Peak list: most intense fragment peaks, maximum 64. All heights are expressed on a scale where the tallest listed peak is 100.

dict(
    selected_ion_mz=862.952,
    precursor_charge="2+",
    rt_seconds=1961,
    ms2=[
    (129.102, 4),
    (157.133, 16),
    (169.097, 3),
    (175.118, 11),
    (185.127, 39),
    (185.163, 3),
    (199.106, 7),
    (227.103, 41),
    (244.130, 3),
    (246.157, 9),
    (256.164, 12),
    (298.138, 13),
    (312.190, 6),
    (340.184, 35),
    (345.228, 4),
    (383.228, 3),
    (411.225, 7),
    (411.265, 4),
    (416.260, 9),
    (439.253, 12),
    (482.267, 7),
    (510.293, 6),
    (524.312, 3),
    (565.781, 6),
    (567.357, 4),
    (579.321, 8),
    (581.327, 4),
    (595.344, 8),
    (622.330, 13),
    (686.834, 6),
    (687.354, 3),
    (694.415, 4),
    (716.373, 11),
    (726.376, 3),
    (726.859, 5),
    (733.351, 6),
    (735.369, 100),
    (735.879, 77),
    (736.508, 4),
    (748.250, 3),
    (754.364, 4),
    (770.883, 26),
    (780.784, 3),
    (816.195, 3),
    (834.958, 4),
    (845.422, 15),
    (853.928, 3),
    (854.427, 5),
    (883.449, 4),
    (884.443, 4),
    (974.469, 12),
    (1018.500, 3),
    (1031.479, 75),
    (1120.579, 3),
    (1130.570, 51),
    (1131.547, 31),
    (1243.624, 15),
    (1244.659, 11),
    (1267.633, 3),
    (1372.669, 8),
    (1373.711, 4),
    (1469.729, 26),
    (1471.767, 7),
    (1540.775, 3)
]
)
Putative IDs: {"ALAPEIVGEEHYAVAR": "99%"}
Modified residues: none; Share of listed intensity explained: 73%; Backbone bonds with an ion: 14 of 15; Protein: ATP synthase subunit beta (atpD, P37809); Species: Bacillus subtilis; Order taken from the database: A1-L2
Explained peaks: 157.13 is a2 | 169.10 is int AP | 175.12 is y1 | 185.13 is b2 | 199.11 is int PE-CO | 227.10 is int PE | 246.16 is y2 | 256.16 is b3 | 298.14 is int APE | 340.18 is int PEI | 345.23 is y3 | 416.26 is y4 | 439.25 is int PEIV | 482.27 is b5 | 565.78 is y10++ | 579.32 is y5 | 595.34 is b6 | 622.33 is y11++ | 686.83 is y12++ | 694.42 is b7 | 716.37 is y6 | 726.38 is y13-H2O++ | 726.86 is y13-NH3++ | 735.37 is y13++ | 770.88 is y14++ | 845.42 is y7 | 853.93 is p-H2O++ | 854.43 is p-NH3++ | 974.47 is y8 | 1031.48 is y9 | 1130.57 is y10 | 1243.62 is y11 | 1372.67 is y12 | 1469.73 is y13 | 1540.78 is y14

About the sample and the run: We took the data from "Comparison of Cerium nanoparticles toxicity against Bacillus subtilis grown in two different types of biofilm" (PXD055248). Sample source (organism): Bacillus subtilis. Sample conditions: strain: NCIB3610. Digestion enzyme: trypsin. Note that the instrument was Q Exactive.